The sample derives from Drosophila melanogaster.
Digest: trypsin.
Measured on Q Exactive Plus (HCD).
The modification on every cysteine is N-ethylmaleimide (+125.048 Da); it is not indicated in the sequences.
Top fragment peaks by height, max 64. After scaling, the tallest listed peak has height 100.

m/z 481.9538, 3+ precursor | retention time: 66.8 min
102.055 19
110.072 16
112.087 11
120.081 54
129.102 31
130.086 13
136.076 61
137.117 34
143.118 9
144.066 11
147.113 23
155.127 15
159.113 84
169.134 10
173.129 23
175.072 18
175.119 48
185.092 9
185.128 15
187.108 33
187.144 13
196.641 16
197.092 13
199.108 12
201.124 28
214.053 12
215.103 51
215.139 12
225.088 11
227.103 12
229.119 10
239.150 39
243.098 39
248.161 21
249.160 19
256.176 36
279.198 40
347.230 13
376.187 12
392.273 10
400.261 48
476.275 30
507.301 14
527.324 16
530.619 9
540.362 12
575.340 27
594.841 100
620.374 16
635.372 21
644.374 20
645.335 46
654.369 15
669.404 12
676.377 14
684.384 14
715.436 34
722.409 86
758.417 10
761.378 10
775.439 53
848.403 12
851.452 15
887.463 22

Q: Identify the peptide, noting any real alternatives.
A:
1. VRPYEIELIRR: 99%

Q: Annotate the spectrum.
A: 594.841: y9^2, 136.076: Imm-Y, 120.081: b2-17^2, 175.119: y1, 400.261: y6^2, 645.335: b5, 279.198: y4^2, 239.150: b2-17, 256.176: b2, 476.275: parent-17^3, 887.463: b7, 635.372: b10^2, 102.055: Imm-E, 669.404: y5-17, 540.362: y4-17, 112.087: Imm-R-17, 758.417: b6